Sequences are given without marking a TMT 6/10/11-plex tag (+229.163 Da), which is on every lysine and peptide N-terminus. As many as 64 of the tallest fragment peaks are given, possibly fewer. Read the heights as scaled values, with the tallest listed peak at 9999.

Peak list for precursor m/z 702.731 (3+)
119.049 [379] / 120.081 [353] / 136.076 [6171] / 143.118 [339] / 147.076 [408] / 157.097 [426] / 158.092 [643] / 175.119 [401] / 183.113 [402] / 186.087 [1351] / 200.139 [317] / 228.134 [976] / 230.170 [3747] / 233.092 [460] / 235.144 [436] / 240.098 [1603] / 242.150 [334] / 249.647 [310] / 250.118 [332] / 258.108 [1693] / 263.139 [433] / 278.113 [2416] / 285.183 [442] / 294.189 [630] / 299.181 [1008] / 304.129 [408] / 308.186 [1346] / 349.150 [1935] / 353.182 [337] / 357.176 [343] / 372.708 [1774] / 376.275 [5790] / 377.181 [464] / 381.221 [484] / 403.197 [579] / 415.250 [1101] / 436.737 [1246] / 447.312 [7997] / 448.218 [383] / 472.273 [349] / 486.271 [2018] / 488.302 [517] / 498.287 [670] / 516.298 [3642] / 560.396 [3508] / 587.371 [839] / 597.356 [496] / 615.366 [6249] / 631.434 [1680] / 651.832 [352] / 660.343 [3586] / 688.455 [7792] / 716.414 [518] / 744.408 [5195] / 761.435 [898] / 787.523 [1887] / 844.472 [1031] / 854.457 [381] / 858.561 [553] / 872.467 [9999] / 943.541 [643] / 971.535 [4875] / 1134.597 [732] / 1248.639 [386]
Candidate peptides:
1. GQTVEQVYNAVGALAK - 99%
Elemental formula: C88[13C]8H158N22[15N]2O28; Explained intensity: 83%; Bond coverage: 14 of 15; Protein: Myosin-1 (MYH1, Q8MJV0); Protein positions: 417-432; Neutral mass: 2105.171 Da; Order taken from the database: G1-Q2
Peak identities:
136.08 Imm-Y
157.10 int. VG
158.09 int. NA-CO
186.09 int. NA
200.14 int. QV-CO
228.13 int. QV
230.17 whole tag
235.14 int. VY-CO
240.10 int. EQ-H2O
242.15 int. GAL
250.12 int. YN-CO
258.11 int. EQ
263.14 int. VY
278.11 int. YN
349.15 int. YNA
357.18 int. VEQ
376.28 y1
377.18 int. VYN
415.25 b2
447.31 y2
448.22 int. VYNA
488.30 a3
498.29 b3-H2O
516.30 b3
560.40 y3
587.37 a4
597.36 b4-H2O
615.37 b4
631.43 y4
688.46 y5
716.41 a5
744.41 b5
787.52 y6
844.47 a6
854.46 b6-H2O
858.56 y7
872.47 b6
943.54 a7
971.54 b7
1134.60 b8
1248.64 b9

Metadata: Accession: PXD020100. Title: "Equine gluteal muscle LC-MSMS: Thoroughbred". Material from Equus caballus was analysed. Sample conditions: strain: Thoroughbred; material: gluteus medius muscle; mixed groups: 5 RER-susceptible and 5 control horses in one TMT11 multiplex. The digesting enzyme was trypsin. Instrument used: Q Exactive HF.